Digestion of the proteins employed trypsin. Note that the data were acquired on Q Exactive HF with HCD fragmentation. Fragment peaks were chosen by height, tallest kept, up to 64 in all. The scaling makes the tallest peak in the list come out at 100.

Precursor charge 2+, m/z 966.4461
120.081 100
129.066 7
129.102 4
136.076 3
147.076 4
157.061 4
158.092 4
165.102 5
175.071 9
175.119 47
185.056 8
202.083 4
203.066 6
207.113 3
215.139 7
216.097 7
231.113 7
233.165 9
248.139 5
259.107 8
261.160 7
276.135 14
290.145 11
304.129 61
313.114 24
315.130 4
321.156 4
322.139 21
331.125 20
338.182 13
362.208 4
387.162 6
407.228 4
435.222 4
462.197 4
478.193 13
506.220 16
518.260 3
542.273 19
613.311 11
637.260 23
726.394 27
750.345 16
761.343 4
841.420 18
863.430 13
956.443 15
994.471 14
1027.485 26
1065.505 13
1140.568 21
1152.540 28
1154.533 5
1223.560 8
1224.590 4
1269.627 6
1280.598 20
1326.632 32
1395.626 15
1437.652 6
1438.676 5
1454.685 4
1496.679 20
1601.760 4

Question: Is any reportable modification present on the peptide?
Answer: No reportable modification.

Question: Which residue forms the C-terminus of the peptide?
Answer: R = arginine.

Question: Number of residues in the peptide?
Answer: Residue count: 17.

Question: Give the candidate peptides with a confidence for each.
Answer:
1) DSQFQGELADDLAGFYR (firm)

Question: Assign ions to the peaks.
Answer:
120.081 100 immonium F
129.066 7 int(AG)
129.102 4 ?
136.076 3 immonium Y
147.076 4 ?
157.061 4 ?
158.092 4 y1-NH3
165.102 5 ?
175.071 9 a2
175.119 47 y1
185.056 8 b2-H2O
202.083 4 ?
203.066 6 b2
207.113 3 ?
215.139 7 ?
216.097 7 int(SQ)
231.113 7 ?
233.165 9 ?
248.139 5 int(QF-CO)
259.107 8 ?
261.160 7 ?
276.135 14 int(QF)
290.145 11 ?
304.129 61 ?
313.114 24 b3-H2O
315.130 4 int(QGE)
321.156 4 y2-NH3
322.139 21 ?
331.125 20 b3
338.182 13 y2
362.208 4 ?
387.162 6 ?
407.228 4 ?
435.222 4 ?
462.197 4 int(FQGE)
478.193 13 b4
506.220 16 ?
518.260 3 ?
542.273 19 y4
613.311 11 y5
637.260 23 ?
726.394 27 y6
750.345 16 ?
761.343 4 ?
841.420 18 y7
863.430 13 ?
956.443 15 y8
994.471 14 ?
1027.485 26 y9
1065.505 13 ?
1140.568 21 y10
1152.540 28 ?
1154.533 5 ?
1223.560 8 ?
1224.590 4 ?
1269.627 6 ?
1280.598 20 ?
1326.632 32 y12
1395.626 15 ?
1437.652 6 y13-NH3
1438.676 5 ?
1454.685 4 y13
1496.679 20 ?
1601.760 4 y14

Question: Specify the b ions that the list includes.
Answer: b2, b3 and b4.